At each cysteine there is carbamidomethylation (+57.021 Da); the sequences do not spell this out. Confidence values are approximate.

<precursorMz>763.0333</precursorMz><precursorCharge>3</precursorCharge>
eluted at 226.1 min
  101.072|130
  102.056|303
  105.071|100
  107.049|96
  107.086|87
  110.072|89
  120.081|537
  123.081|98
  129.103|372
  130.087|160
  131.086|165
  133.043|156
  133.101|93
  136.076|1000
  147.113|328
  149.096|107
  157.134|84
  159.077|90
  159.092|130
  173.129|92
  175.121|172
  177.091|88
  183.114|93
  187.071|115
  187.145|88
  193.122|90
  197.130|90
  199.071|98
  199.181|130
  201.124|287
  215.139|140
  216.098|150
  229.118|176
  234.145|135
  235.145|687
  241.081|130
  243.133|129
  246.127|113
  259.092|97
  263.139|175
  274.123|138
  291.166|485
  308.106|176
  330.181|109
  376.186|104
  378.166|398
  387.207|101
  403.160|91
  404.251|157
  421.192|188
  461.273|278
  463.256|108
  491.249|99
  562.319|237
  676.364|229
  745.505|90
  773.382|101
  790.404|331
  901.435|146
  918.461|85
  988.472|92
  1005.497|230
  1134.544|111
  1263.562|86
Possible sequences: {"YVDIFCLLEESQNNTGLGSK": "99%"}
Modified residues: only the fixed ones
Molecular formula: C99H155N25O35S
Precursor error: -2.5 ppm
Matched intensity: 79%
Backbone bonds with an ion: 14 of 19
Protein: Sterile alpha motif domain-containing protein 9 (SAMD9, Q5K651)
Organism: Homo sapiens
Measured neutral mass: 2286.078 Da
Residues the ladder does not order: Y1-V2, F5-E9
Annotation:
101.072	Q immonium
102.056	E immonium
120.081	F immonium
129.103	y1-H2O
130.087	y1-NH3
133.043	C(cam) immonium
136.076	Y immonium
147.113	y1
159.077	internal-TG
201.124	internal-DI-CO
215.139	internal-LE-CO
216.098	internal-SQ
229.118	internal-DI
234.145	y2
235.145	a2
241.081	internal-EE-H2O
243.133	internal-LE
246.127	internal-CL-CO
259.092	internal-EE
263.139	b2
274.123	internal-CL
291.166	y3
308.106	internal-FC
376.186	internal-DIF
378.166	b3
387.207	internal-CLL
404.251	y4
421.192	internal-IFC
461.273	y5
463.256	a4
491.249	b4
562.319	y6
676.364	y7
773.382	y8-NH3
790.404	y8
901.435	y9-NH3
918.461	y9
988.472	y10-NH3
1005.497	y10
1134.544	y11

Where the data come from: This sample is of Homo sapiens origin. The sample: material: peripheral blood mononuclear cells; treatment: inflammatory stimulation; extract: nuclear proteins; method: Q Exactive LC-MS/MS. Proteolytic enzyme: trypsin. The fragmentation method was HCD.